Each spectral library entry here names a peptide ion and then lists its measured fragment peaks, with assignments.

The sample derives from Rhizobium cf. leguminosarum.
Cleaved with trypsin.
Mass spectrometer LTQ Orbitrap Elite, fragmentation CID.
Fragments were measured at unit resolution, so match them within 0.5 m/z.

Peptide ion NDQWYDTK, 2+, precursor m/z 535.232
Mz 183.84 Int 5
Mz 201.83 Int 5 (a2)
Mz 211.82 Int 4 (b2-H2O)
Mz 229.84 Int 25 (b2)
Mz 247.93 Int 36 (y2)
Mz 248.92 Int 3
Mz 322.85 Int 5
Mz 323.93 Int 4
Mz 339.92 Int 4 (b3-H2O)
Mz 340.87 Int 7 (b3-NH3)
Mz 357.93 Int 32 (b3)
Mz 358.94 Int 8 (b3 M+1)
Mz 363.00 Int 42 (y3)
Mz 364.00 Int 6 (y3 M+1)
Mz 411.58 Int 5
Mz 420.57 Int 11 (y6++)
Mz 469.60 Int 4
Mz 470.04 Int 5
Mz 478.06 Int 18 (y7++)
Mz 478.51 Int 9
Mz 483.12 Int 10
Mz 483.50 Int 6
Mz 488.60 Int 3
Mz 496.12 Int 3
Mz 497.20 Int 4
Mz 498.97 Int 4
Mz 500.26 Int 4
Mz 508.28 Int 3
Mz 509.02 Int 16 (y4-NH3)
Mz 509.67 Int 8
Mz 510.18 Int 5
Mz 516.08 Int 7 (a4)
Mz 517.63 Int 30
Mz 518.02 Int 38
Mz 518.44 Int 11
Mz 526.12 Int 100
Mz 526.52 Int 91
Mz 527.01 Int 42
Mz 540.03 Int 5
Mz 541.11 Int 4
Mz 544.03 Int 28 (b4)
Mz 545.02 Int 6 (b4 M+1)
Mz 654.10 Int 5
Mz 655.06 Int 4
Mz 690.16 Int 8 (b5-NH3)
Mz 707.11 Int 16 (b5)
Mz 708.16 Int 8 (b5 M+1)
Mz 712.18 Int 76 (y5)
Mz 713.19 Int 25 (y5 M+1)
Mz 804.16 Int 4 (b6-H2O)
Mz 805.20 Int 10 (b6-NH3)
Mz 806.22 Int 4 (b6-NH3 M+1)
Mz 821.03 Int 4
Mz 822.21 Int 33 (b6)
Mz 823.17 Int 17
Mz 824.21 Int 3
Mz 840.22 Int 54 (y6)
Mz 841.25 Int 15 (y6 M+1)
Mz 906.35 Int 3
Mz 923.26 Int 4 (b7)
Mz 948.14 Int 3
Mz 955.26 Int 7 (y7)
Mz 965.23 Int 19
Mz 966.18 Int 10
Estimated confidence: secure, 99%